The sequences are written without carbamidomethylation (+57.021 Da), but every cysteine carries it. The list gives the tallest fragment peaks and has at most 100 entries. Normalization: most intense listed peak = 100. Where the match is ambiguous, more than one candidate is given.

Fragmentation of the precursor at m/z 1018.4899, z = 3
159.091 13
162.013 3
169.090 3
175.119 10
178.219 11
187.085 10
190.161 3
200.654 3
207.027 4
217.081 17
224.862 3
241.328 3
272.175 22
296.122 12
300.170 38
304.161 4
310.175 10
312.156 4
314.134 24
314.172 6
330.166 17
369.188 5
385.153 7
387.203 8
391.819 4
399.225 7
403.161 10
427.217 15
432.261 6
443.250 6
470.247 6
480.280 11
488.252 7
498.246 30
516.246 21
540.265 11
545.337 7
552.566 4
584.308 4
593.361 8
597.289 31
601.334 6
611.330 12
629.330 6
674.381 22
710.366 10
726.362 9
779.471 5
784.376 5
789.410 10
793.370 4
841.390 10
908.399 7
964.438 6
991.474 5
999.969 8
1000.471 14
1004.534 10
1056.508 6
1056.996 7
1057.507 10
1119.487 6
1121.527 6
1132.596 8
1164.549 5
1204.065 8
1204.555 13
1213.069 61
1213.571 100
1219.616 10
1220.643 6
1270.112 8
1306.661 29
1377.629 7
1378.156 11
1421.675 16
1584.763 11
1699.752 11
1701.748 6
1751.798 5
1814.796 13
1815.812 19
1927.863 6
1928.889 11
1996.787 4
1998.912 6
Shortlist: {"LWSEIPSEIAIDDYDSSGASKDEIKER": "99%"}
Modified residues: none | Molecular formula: C132H205N33O50 | Calculated monoisotopic mass: 3052.4513 Da | Mass error: -1.1 ppm | Protein match: Inositol 1,4,5-trisphosphate-gated calcium channel ITPR1 (ITPR1, Q14643) | Observed mass: 3052.448 Da | Stretches of unproven order: L1-W2, S7-E8, G18-A19, S20-K21
Fragment matches: 175.119 -> y1 | 304.161 -> y2 | 432.261 -> y3 | 545.337 -> y4 | 674.381 -> y5 | 789.410 -> y6 | 1004.534 -> y8 | 1132.596 -> y10 | 1219.616 -> y11 | 1306.661 -> y12 | 1421.675 -> y13 | 1584.763 -> y14 | 1699.752 -> y15 | 1814.796 -> y16 | 1927.863 -> y17 | 964.438 -> y17^2+ | 1998.912 -> y18 | 999.969 -> y18^2+ | 1056.508 -> y19^2+ | 1164.549 -> y21^2+ | 1213.069 -> y22^2+ | 1377.629 -> y25^2+ | 300.170 -> b2 | 387.203 -> b3 | 516.246 -> b4 | 629.330 -> b5 | 784.376 -> y14-17^2+ | 841.390 -> y15-18^2+ | 1204.065 -> y22-18^2+ | 1204.555 -> y22-17^2+ | 369.188 -> b3-18 | 611.330 -> b5-18 | 272.175 -> a2 | 488.252 -> a4 | 601.334 -> a5 | 217.081 -> int(SE) | 296.122 -> int(PSE-18) | 312.156 -> int(SEI-18) | 314.134 -> int(PSE) | 314.172 -> int(EIA) | 330.166 -> int(SEI) | 403.161 -> int(WSE) | 427.217 -> int(SEIP) | 159.091 -> Imm-W | 1000.471 -> y18^2+ 13C | 1213.571 -> y22^2+ 13C | 1815.812 -> y16 13C

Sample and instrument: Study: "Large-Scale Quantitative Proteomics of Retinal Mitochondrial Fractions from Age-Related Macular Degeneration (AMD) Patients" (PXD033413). The sample was prepared from Homo sapiens. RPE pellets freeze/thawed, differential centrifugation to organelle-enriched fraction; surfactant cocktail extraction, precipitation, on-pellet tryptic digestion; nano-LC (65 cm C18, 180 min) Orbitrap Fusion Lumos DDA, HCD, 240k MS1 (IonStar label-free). Experimental condition: material: retinal pigment epithelium, organelle-enriched fraction; clinical group: no AMD (Minnesota Grading System stage 1). Peptides were produced with trypsin as the protease. The instrument used was Orbitrap Fusion Lumos.